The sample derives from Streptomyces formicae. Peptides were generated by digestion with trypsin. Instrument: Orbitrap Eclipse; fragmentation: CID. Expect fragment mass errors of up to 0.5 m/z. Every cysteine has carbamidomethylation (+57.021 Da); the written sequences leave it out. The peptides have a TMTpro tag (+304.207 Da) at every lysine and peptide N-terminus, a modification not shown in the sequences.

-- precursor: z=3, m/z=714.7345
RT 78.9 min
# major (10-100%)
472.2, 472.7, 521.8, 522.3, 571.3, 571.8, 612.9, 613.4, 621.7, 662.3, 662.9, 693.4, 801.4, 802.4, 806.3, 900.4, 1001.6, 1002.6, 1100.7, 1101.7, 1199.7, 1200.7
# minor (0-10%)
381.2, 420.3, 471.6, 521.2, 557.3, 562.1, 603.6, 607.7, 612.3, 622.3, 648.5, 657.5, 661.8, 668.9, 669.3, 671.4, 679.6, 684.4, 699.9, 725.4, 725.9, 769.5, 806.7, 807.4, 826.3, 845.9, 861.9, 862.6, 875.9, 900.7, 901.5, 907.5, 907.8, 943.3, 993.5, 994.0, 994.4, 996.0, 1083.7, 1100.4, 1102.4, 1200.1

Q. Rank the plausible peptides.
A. DGSEIHVVTVPVLYGPR
Est. probability: 0.99

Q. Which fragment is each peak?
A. 801.4 is y7, 900.4 is y8, 1001.6 is y9, 1100.7 is y10, 1199.7 is y11, 668.9 is y12++, 725.4 is y13++, 861.9 is y16++, 420.3 is b1, 693.4 is b4, 806.3 is b5, 472.2 is b6++, 521.8 is b7++, 571.3 is b8++, 621.7 is b9++, 671.4 is b10++, 769.5 is b12++, 907.5 is b14++, 612.9 is b9-H2O++, 662.3 is b10-H2O++, 802.4 is y7 isotope, 1002.6 is y9 isotope, 1101.7 is y10 isotope

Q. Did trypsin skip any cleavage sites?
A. Missed cleavages: none.

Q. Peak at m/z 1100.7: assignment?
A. Peak m/z 1100.7 -> y10: the last 10 residues (VTVPVLYGPR), charge 1+.